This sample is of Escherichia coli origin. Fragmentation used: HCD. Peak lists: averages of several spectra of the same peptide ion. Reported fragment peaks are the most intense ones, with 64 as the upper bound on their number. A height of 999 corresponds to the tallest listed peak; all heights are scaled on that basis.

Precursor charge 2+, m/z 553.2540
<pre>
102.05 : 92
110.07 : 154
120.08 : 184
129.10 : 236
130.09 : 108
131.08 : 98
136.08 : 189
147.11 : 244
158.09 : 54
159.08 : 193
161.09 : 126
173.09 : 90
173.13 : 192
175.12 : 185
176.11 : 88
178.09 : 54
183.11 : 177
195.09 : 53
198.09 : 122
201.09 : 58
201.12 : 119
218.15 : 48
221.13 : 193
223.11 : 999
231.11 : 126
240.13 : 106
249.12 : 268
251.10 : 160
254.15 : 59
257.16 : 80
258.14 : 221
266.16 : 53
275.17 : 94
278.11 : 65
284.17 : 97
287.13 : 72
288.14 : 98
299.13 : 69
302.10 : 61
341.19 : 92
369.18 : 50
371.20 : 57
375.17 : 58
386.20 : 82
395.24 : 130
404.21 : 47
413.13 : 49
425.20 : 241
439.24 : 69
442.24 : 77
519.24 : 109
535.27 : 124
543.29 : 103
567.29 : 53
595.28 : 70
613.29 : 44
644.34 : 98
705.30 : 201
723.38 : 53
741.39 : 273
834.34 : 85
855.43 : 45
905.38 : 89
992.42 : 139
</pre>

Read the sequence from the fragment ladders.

The precursor at m/z 553.2540 with charge 2+ has a neutral mass of 1104.493 Da.

The y series is read from the C-terminus and starts from water plus a proton (19.018):
y1 147.11: +128.09 = K
y2 275.17: +128.06 = Q
y3 404.21: +129.04 = E
y4 519.24: +115.03 = D
y(n) 705.30: +186.06 = a gap that may be W, or A + D, or E + G (this step gives no order)
y(n) 834.34: +129.04 = E
y(n) 905.38: +71.04 = A
y(n) 992.42: +87.04 = S
From: last y ion; to: whole peptide (MH+); difference: 113.08 = L/I

Partial sequence: LSAE[186.06]DEQK. Each L may be isoleucine.

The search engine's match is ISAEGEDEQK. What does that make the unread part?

- GE: calculated 186.064, observed 186.06
The peptide's calculated mass is 1104.493 Da.

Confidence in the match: 0.99
Matched peaks:
102.05 → imm(E)
129.10 → y1-H2O
130.09 → y1-NH3
147.11 → y1
173.13 → a2
183.11 → b2-H2O
201.12 → b2
254.15 → b3-H2O
257.16 → y2-H2O
258.14 → y2-NH3
275.17 → y2
302.10 → internal GED
386.20 → y3-H2O
404.21 → y3
519.24 → y4
705.30 → y6
834.34 → y7
905.38 → y8
992.42 → y9